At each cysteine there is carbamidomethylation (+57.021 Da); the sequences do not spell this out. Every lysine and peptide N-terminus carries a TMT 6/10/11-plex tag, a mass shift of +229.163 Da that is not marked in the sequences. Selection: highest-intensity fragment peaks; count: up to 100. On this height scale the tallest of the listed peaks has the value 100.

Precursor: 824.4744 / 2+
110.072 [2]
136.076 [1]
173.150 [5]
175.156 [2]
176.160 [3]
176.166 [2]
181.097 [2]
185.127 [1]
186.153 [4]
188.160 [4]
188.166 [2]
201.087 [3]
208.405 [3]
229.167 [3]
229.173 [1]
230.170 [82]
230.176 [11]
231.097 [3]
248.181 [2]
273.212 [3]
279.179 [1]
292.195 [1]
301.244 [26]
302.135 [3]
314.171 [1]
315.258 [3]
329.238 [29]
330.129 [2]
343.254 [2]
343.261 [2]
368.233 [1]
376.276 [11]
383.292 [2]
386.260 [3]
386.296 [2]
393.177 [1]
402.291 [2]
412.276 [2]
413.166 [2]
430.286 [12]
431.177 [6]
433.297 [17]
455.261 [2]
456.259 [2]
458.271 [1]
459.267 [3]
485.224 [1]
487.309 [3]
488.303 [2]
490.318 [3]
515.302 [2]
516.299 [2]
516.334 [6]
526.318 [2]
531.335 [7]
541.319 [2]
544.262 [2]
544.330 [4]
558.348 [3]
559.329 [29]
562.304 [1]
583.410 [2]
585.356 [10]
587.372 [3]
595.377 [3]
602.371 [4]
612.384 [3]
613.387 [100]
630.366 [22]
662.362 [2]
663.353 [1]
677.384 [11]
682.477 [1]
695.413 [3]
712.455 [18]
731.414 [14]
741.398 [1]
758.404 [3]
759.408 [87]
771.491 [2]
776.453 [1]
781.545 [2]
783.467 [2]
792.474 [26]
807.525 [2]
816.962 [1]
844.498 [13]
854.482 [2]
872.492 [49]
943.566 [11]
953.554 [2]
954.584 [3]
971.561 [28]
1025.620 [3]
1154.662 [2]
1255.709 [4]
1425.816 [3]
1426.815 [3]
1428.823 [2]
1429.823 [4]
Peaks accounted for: 613.387 [y4-CH4SO] | 759.408 [b5] | 230.170 [intact tag] | 872.492 [b6] | 559.329 [b3] | 329.238 [b1] | 971.561 [b7] | 301.244 [a1] | 792.474 [parent-CH4SO++] | 630.366 [b4] | 712.455 [y5-CH4SO] | 433.297 [y2] | 731.414 [a5] | 844.498 [a6] | 430.286 [b2] | 376.276 [y1] | 677.384 [y4] | 943.566 [a7] | 531.335 [a3] | 431.177 [int. TEAE] | 516.334 [y3-CH4SO] | 1255.709 [y10-CH4SO] | 602.371 [a4] | 954.584 [y7-CH4SO] | 302.135 [int. TEA] | 1025.620 [y8-CH4SO] | 201.087 [int. EA] | 231.097 [int. TE] | 402.291 [a2] | 541.319 [b3-H2O] | 1154.662 [y9-CH4SO] | 330.129 [int. EAE] | 854.482 [b6-H2O] | 412.276 [b2-H2O] | 953.554 [b7-H2O] | 314.171 [int. AEI] | 776.453 [y5] | 741.398 [b5-H2O]
Best match: VTEAEIVPM[+15.9949]GK
Reliability: 0.99
PTMs: oxidation on M9; Error: +1.4 ppm; Intensity explained: 81%; Backbone bonds with an ion: 9 of 10; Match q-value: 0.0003; Observed mass: 1646.934 Da; Order not shown by the fragments: P8-M9

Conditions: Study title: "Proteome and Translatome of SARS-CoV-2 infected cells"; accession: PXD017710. The origin of the sample is Homo sapiens. The sample: run type: fraction series; material: cells; fraction: 4. Proteins were proteolysed with trypsin. Mass spectrometer: Q Exactive HF. Fragmentation method: HCD.